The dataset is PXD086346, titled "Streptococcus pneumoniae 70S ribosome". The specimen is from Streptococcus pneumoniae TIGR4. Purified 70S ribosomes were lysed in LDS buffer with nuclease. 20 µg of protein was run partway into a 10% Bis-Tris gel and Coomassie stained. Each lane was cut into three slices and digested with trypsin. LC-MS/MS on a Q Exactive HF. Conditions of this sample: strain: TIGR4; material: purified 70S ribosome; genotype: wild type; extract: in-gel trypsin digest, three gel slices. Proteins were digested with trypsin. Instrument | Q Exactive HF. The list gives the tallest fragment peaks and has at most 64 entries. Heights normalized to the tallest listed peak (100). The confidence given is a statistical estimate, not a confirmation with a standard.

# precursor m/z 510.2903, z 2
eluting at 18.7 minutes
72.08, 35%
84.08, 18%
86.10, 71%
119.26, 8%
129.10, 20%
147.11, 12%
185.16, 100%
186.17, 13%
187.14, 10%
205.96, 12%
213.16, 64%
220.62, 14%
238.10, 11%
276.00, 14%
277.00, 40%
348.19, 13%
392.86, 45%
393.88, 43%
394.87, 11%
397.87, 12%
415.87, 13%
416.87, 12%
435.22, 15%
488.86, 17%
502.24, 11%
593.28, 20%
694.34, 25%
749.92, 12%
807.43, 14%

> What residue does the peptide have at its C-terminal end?
K, lysine.

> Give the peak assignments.
147.11: y1 +K | 348.19: y4 +GSG | 435.22: y5 +S | 593.28: y7 +GT | 694.34: y8 +T | 807.43: y9 +L | 213.16: b2 +VL | 129.10: y1-18 | 185.16: a2 | 72.08: immonium V | 84.08: immonium K-17 | 86.10: immonium L/I

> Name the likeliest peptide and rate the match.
{"VLLTGTSGSGK": 0.99}

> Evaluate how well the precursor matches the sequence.
We calculate m/z 510.2902, so the error is +0.2 ppm.

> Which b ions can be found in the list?
b2.